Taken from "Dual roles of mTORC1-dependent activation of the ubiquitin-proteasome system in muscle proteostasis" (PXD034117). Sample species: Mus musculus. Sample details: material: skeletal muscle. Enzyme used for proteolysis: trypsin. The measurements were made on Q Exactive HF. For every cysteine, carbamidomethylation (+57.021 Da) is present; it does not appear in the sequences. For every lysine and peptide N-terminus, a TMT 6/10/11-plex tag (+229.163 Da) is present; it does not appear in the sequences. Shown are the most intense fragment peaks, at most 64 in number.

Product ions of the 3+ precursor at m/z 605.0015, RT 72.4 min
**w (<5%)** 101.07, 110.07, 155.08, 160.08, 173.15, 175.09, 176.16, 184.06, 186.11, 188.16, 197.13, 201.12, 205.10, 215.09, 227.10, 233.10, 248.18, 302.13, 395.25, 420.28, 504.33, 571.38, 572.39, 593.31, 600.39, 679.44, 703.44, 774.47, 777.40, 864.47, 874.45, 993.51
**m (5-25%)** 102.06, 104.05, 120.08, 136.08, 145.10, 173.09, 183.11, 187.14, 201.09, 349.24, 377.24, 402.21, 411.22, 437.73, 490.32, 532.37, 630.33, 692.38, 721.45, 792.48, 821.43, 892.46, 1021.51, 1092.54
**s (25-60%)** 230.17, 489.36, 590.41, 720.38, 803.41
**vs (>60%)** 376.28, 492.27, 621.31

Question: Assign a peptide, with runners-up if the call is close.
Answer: FDEVTAEAMTLK 0.99

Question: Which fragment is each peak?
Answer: 376.28 (y1); 489.36 (y2); 590.41 (y3); 721.45 (y4); 792.48 (y5); 377.24 (b1); 492.27 (b2); 621.31 (b3); 720.38 (b4); 821.43 (b5); 892.46 (b6); 1021.51 (b7); 1092.54 (b8); 572.39 (y3-H2O); 703.44 (y4-H2O); 774.47 (y5-H2O); 803.41 (b5-H2O); 874.45 (b6-H2O); 349.24 (a1); 593.31 (a3); 692.38 (a4); 864.47 (a6); 993.51 (a7); 145.10 (int(TA-CO)); 155.08 (int(TA-H2O)); 173.09 (int(TA)); 183.11 (int(VT-H2O)); 201.09 (int(AE)); 201.12 (int(VT)); 205.10 (int(MT-CO)); 215.09 (int(MT-H2O)); 233.10 (int(MT)); 302.13 (int(TAE)); 102.06 (E immonium); 104.05 (M immonium); 120.08 (F immonium); 230.17 (intact tag)

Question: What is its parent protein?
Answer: Titin (Ttn, A2ASS6), residues 21874 to 21885.

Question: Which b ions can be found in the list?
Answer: b1, b2, b3, b4, b5, b6, b7 and b8.

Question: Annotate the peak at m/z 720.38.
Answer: Peak at m/z 720.38, assigned b4: the first 4 residues (FDEV), charge 1+.

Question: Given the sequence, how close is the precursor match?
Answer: The calculated value is m/z 604.9988, and the resulting error is +4.5 ppm.